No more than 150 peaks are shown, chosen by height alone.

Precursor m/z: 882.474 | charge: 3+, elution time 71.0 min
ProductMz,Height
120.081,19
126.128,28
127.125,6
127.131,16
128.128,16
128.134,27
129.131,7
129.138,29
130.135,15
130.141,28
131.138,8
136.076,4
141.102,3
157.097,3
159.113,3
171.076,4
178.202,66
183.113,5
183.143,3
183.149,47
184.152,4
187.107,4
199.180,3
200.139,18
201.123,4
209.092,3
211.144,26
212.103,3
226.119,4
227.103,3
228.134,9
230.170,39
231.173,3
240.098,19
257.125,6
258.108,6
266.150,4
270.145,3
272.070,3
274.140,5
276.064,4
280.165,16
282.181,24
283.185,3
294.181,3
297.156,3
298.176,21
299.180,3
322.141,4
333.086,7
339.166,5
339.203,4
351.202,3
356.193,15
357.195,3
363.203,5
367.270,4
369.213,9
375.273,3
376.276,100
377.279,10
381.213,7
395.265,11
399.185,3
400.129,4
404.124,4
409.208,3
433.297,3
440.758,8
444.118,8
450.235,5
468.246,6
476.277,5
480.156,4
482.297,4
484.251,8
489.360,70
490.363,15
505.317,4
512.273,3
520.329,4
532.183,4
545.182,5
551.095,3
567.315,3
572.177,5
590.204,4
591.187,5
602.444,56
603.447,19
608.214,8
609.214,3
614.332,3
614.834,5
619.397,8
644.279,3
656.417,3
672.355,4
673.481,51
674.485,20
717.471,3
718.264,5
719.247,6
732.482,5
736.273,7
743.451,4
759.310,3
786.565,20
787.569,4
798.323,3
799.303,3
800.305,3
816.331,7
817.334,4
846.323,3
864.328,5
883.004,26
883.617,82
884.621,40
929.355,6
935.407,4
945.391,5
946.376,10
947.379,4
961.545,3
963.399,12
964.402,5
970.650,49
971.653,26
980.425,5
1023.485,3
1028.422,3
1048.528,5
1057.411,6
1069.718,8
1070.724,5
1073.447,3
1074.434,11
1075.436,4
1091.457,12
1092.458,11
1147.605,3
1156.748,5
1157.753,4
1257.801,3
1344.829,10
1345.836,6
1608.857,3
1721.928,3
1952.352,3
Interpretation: NLQQC(cam)DGFQPISTSVSPLALIK(tmt), probability 99%
Molecular formula: C114[13C]4H194N29[15N]O36S
Explained intensity: 69%
Cleavages seen: 18 of 21
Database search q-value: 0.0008
Organism: Mus musculus
Assigned peaks: y1 376.28, y2 489.36, y3 602.44, y4 673.48, y7 970.65, internal PI-CO 183.15, whole tag 230.17, tag reporter 129.14, tag reporter 130.14, tag reporter 126.13, tag reporter 128.13, y7 13C 971.65, internal PI 211.14, internal PLA 282.18, internal PIS 298.18, y4 13C 674.49, y5 786.57, imm. F 120.08, y3 13C 603.45, a2 200.14, tag reporter 128.13, tag reporter 127.13, internal PIS-H2O 280.17, y2 13C 490.36, b3 356.19, tag reporter 130.14, b9 1091.46, b8 963.40, internal PLAL 395.27, b9-NH3 1074.43, b9 13C 1092.46, y1 13C 377.28, b8-NH3 946.38, y11 1344.83, b2 228.13, internal SPLA 369.21, tag reporter 131.14, y8 1069.72, b4 484.25, internal C(cam)DG 333.09, b7 816.33, tag reporter 129.13, internal QQ 257.13, y11 13C 1345.84, tag reporter 127.13, internal IS-H2O 183.11, internal SVS 274.14, b3-NH3 339.17, y9 1156.75, b8-H2O 945.39, y8 13C 1070.72, b8 13C 964.40, internal QP 226.12, internal PI-CO 13C 184.15, internal SV 187.11, y9 13C 1157.75, internal IS 201.12, internal QC(cam)D 404.12, a8 935.41, internal C(cam)DGF 480.16, b9-NH3 13C 1075.44, b7 13C 817.33, internal QPI 339.20, y5 13C 787.57, internal QQC(cam)D 532.18, internal C(cam)D 276.06, b8-NH3 13C 947.38, b7-NH3 799.30, b7-NH3 13C 800.31, b6 759.31, internal PIS 13C 299.18, b5 644.28, y10 1257.80, b3 13C 357.20, b9-H2O 1073.45, b7-H2O 798.32, internal PLA 13C 283.19, internal SV-CO 159.11, whole tag 13C 231.17

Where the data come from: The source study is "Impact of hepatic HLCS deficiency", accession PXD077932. Sample organism: Mus musculus. Sample details: run type: fraction series; material: liver; genotype: Hlcs floxed; time: 24 h fasted; tmt mix: eGFP-injected control and iCre-injected Hlcs liver knockout; fraction: 9. For digestion, trypsin was used. Precursors were fragmented using HCD; instrument: Orbitrap Fusion Lumos.